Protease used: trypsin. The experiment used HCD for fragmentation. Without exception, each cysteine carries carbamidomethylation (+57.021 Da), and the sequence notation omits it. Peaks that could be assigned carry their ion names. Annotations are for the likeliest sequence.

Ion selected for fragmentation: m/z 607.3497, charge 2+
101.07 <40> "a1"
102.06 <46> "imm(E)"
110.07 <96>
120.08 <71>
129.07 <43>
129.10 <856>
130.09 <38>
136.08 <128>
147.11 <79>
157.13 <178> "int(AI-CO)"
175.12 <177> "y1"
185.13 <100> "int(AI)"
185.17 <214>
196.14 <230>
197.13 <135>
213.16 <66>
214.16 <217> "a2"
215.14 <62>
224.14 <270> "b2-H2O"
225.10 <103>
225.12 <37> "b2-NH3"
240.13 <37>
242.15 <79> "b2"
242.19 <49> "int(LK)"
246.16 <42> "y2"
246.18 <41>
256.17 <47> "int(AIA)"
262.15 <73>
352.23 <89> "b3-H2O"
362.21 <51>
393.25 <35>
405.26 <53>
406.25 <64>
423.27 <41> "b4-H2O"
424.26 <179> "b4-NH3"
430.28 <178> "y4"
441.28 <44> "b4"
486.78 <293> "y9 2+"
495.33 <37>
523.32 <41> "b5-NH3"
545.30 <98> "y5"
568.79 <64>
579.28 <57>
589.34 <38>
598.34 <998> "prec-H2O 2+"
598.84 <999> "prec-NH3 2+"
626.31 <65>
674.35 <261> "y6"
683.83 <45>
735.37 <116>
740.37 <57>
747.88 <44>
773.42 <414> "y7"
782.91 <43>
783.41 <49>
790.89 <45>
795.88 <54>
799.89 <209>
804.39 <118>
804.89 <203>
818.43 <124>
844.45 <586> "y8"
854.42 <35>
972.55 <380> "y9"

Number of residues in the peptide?
11 residues in total.

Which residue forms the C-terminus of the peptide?
Arginine, symbol R.

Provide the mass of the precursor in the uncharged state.
Computed: 1212.685 Da. Method: (m/z − 1.00728) × 2.

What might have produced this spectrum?
QLKAVEDAIAR, probability 99%

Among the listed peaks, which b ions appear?
b2 and b4.

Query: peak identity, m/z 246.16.
Peak at m/z 246.16, assigned y2: the last 2 residues (AR), charge 1+.

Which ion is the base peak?
The identity of the m/z 598.84 peak is prec-NH3 2+: the whole peptide after loss of ammonia.

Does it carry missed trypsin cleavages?
Missed cleavage count: 1; located after K3.